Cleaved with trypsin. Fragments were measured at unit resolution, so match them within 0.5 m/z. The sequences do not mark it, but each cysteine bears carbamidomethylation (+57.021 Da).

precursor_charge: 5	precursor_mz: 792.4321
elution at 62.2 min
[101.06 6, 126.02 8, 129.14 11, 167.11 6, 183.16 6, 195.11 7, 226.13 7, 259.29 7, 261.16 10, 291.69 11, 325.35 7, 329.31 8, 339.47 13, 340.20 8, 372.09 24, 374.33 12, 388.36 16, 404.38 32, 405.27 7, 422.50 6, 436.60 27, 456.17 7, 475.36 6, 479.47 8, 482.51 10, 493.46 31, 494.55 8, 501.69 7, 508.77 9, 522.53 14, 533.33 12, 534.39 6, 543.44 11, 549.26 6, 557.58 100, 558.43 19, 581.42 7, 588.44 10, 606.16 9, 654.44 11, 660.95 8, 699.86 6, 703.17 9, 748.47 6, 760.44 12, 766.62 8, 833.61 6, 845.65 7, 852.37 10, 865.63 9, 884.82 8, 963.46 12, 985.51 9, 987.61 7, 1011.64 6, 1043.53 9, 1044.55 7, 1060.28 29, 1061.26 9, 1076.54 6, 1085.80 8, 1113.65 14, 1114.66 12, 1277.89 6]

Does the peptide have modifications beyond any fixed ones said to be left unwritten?
No, none.

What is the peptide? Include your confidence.
RKPQAPPPLQPPPPPLQPPPRTPSDDLPWGDLTLNK
Conf.: 99%
Alternatives: n/a

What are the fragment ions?
129.14 (a1 or y1-H2O), 261.16 (y2), 340.20 (b6^2+), 374.33 (y3), 388.36 (b7^2+), 404.38 (b11^3+), 475.36 (y4), 493.46 (b9^2+), 522.53 (y9^2+), 557.58 (b10^2+), 581.42 (b5), 588.44 (y5), 606.16 (b11^2+), 654.44 (b12^2+), 703.17 (b13^2+), 760.44 (y7), 852.37 (y23^3+ or b24-H2O^3+), 884.82 (y24^3+), 963.46 (y17^2+), 985.51 (b9), 1011.64 (y18^2+), 1043.53 (y9), 1044.55 (y9 13C), 1060.28 (y19^2+), 1113.65 (b10), 1114.66 (b10 13C)

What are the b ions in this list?
b5, b6, b7, b9, b10, b11, b12 and b13.

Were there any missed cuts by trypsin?
Yes: after R1 and R21 (2 in all).